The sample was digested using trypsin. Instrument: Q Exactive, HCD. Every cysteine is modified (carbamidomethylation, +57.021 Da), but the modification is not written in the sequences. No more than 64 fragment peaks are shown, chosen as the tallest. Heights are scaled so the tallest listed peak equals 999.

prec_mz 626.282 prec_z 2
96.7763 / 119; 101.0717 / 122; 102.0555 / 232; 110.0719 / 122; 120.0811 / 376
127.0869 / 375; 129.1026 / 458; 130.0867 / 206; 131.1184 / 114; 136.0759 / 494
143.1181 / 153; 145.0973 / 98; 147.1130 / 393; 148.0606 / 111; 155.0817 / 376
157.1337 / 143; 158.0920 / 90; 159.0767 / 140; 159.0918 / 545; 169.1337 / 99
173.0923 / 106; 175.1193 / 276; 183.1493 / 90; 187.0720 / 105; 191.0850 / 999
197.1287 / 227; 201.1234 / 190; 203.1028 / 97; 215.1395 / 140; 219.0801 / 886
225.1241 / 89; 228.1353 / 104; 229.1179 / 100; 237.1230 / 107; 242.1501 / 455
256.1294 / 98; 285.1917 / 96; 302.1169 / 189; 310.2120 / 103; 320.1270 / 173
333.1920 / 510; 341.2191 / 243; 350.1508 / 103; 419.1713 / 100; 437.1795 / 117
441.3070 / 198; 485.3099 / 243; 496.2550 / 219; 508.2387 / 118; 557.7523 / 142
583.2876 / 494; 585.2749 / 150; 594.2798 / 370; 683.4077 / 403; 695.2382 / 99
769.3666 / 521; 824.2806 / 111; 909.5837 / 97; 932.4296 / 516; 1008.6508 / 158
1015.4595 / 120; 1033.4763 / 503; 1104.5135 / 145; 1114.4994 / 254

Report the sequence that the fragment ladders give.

The precursor at m/z 626.282 with charge 2+ has a neutral mass of 1250.549 Da.

y series (read from the C-terminus; start 19.018, water plus a proton):
y1 147.1130: +128.0952 = K
y2 333.1920: +186.0790 = W
y3 496.2550: +163.0630 = Y
y4 583.2876: +87.0326 = S
y5 769.3666: +186.0790 = W
y6 932.4296: +163.0630 = Y
y7 1033.4763: +101.0467 = T
y8 1104.5135: +71.0372 = A
Mass difference, last y ion to MH+: 147.04 = M(+15.99)

In the b series, reading runs from the N-terminus and begins at a proton (1.007):
b2 219.0801: +218.0728 = tentatively A + M(+15.99), or M + S, order unknown
b3 320.1270: +101.0469 = T

With a calculated mass of 1250.543 Da, M[+15.9949]ATYWSYWK is the matched peptide.

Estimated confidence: near certain
What each peak is: y1-H2O = 129.1026; y1-NH3 = 130.0867; imm Y = 136.0759; int(AT-CO) = 145.0973; y1 = 147.1130; b2-CH4SO = 155.0817; imm W = 159.0918; int(AT) = 173.0923; a2 = 191.0850; b2 = 219.0801; b3-CH4SO = 256.1294; b3-H2O = 302.1169; b3 = 320.1270; y2 = 333.1920; int(YW) = 350.1508; int(YWS-H2O) = 419.1713; int(YWS) = 437.1795; y3 = 496.2550; y7-H2O++ = 508.2387; y4 = 583.2876; parent-CH4SO++ = 594.2798; y5 = 769.3666; y6 = 932.4296; y7-H2O = 1015.4595; y7 = 1033.4763; y8 = 1104.5135